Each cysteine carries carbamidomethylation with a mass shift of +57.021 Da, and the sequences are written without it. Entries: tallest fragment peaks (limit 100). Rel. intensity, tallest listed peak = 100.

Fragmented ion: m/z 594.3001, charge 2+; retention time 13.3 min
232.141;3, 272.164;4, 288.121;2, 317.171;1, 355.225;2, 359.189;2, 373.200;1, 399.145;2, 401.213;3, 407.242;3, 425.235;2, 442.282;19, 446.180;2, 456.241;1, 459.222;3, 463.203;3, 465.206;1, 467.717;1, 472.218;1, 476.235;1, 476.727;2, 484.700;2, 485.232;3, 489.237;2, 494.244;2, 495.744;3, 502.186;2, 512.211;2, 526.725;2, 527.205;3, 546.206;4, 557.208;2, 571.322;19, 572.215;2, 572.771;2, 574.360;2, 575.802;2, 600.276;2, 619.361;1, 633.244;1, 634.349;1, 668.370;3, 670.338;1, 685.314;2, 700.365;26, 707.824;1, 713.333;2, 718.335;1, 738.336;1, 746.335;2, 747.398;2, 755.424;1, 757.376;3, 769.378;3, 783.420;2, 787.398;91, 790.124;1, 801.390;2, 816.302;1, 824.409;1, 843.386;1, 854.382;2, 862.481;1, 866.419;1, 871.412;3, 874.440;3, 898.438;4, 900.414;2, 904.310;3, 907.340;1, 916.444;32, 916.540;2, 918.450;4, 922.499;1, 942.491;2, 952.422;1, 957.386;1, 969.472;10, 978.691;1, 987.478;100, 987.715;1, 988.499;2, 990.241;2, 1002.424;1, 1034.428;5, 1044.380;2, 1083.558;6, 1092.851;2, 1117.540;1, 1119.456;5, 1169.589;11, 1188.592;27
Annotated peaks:
| m/z | ion |
|---|---|
| 232.14 | y2 |
| 442.28 | y4 |
| 571.32 | y5 |
| 700.37 | y6 |
| 787.40 | y7 |
| 916.44 | y8 |
| 987.48 | y9 |
| 494.24 | y9++ |
| 272.16 | b3 |
| 401.21 | b4 |
| 746.34 | b7 |
| 843.39 | b8 |
| 769.38 | y7-H2O |
| 898.44 | y8-H2O |
| 969.47 | y9-H2O |
| 485.23 | y9-H2O++ |
| 1083.56 | y10-NH3 |
| 718.34 | a7 |
| 288.12 | internal AES |
Leading candidate: SIAESEEPIGR
Probability: 99%
PTMs: none | Monoisotopic mass: 1186.5830 Da | Mass error: +2.2 ppm | Bonds covered: 8 of 10 | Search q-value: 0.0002 | Precursor neutral mass: 1186.586 Da | Order not fixed by the main ion series: S1-I2, G10-R11

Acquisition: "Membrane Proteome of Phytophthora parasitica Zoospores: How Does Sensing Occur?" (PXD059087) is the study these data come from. The sample was prepared from Phytophthora nicotianae. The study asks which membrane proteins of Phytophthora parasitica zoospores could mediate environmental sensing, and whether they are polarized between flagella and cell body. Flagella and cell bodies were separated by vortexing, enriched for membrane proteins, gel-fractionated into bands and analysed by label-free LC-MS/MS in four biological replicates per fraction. Experimental condition: material: zoospore flagella membrane fraction; time: zoospore stage; medium: V8 liquid medium, then 2% water agar for 7 days, zoospores released in water; extract: membrane-enriched (Mem-PER), SDS-PAGE gel band in-gel tryptic digest. The peptides come from proteins digested with trypsin. The experiment used timsTOF Pro as its mass spectrometer.